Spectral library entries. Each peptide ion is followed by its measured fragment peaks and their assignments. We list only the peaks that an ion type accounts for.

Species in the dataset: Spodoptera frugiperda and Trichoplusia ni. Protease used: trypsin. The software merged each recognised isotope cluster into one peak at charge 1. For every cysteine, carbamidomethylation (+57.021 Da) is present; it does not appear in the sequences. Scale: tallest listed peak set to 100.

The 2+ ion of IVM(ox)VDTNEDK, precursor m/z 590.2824
[185.165, 100] <a2>;
[903.404, 63] <y8-CH4SO>;
[129.102, 51] <y1-H2O>;
[820.367, 43] <y7>;
[721.298, 40] <y6>;
[147.113, 39] <y1>;
[213.160, 36] <b2>;
[606.273, 34] <y5>;
[967.402, 28] <y8>;
[130.086, 27] <y1-NH3>;
[262.139, 23] <y2>;
[360.194, 20] <b3>;
[505.224, 13] <y4>
Probability correct: 99%